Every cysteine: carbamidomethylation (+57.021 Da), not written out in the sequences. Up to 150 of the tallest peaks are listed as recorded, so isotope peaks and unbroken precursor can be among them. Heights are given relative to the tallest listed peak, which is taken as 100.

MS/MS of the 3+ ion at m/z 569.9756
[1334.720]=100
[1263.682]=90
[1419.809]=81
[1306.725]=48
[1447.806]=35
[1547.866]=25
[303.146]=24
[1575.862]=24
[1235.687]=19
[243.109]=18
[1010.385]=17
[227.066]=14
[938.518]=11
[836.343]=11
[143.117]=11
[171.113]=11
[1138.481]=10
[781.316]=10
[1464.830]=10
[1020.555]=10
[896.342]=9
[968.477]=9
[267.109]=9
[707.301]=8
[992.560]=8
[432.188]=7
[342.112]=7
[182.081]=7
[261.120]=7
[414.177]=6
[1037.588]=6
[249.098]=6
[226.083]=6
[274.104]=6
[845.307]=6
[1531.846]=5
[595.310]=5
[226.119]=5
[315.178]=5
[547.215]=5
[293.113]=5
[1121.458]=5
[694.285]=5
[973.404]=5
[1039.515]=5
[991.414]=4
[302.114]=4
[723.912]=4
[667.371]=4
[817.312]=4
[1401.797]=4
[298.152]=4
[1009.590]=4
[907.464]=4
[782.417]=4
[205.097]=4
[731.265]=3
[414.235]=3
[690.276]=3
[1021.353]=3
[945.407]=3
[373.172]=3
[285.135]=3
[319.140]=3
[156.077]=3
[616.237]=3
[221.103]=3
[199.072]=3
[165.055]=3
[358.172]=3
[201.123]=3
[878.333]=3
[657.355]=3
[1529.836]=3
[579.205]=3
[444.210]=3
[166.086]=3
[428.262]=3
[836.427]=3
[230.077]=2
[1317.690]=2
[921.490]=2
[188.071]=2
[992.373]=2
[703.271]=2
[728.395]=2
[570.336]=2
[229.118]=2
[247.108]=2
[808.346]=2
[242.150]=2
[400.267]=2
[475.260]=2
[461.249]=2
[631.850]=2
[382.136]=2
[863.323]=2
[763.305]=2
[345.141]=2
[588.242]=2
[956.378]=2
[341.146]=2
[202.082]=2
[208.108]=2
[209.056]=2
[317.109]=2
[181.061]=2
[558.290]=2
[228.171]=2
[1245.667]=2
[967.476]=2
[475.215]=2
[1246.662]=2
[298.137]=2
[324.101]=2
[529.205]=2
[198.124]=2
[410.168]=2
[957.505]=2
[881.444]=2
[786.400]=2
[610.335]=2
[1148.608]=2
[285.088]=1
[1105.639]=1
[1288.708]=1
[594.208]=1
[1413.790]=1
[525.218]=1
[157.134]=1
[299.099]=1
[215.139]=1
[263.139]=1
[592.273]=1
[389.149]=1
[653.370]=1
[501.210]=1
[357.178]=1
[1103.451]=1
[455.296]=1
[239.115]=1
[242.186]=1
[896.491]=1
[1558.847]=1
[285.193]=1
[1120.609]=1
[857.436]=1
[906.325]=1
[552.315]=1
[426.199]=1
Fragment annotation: 261.120 y2, 315.178 b3, 428.262 b4, 653.370 b6, 782.417 b7, 938.518 b8, 1037.588 b9, 1263.682 b11, 1334.720 b12, 1447.806 b13, 1575.862 b14, 243.109 y2-H2O, 357.178 y3-NH3, 1531.846 y13-H2O, 298.152 b3-NH3, 921.490 b8-NH3, 461.249 b8-NH3++, 1020.555 b9-NH3, 1245.667 b11-H2O, 1317.690 b12-NH3, 1558.847 b14-NH3, 400.267 a4, 1009.590 a9, 1235.687 a11, 1306.725 a12, 1419.809 a13, 1547.866 a14, 298.137 internal-PEA, 610.335 internal-PQERV, 1246.662 b11-H2O isotope
Rank 1: ASRIPQERVPEAIQN
Probability correct: 99%
Also possible: n/a
Monoisotopic mass: 1706.9064 Da; Mass error: -0.8 ppm; Matched intensity: 54%; Backbone bonds with an ion: 10 of 14; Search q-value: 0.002; Measured neutral mass: 1706.905 Da; Cleavage: one end was not made by the enzyme; Order not shown by the fragments: A1-R3, P5-Q6, P10-E11

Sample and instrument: Source organism: Caenorhabditis elegans. Meiotic nuclei isolated from young adults; anti-HA immunoprecipitation of SYP-4::HA, SDS-PAGE, in-gel trypsin or chymotrypsin digestion; nanoLC C18 (HSS T3) coupled to Orbitrap Fusion Lumos, positive mode, data-dependent MS/MS; Mascot search with phospho (STY). Recorded for this sample: strain: syp-4::ha(ie29); gfp::cosa-1(meIs8); genotype: HA-tagged SYP-4, GFP-tagged COSA-1; material: meiotic nuclei from germline; time: young adult (48 hours after L1); medium: peptone-enriched nematode growth medium with E. coli OP50; treatment: bait: anti-HA antibody (SYP-4::HA); extract: anti-HA immunoprecipitation, in-gel digestion. Digest: chymotrypsin.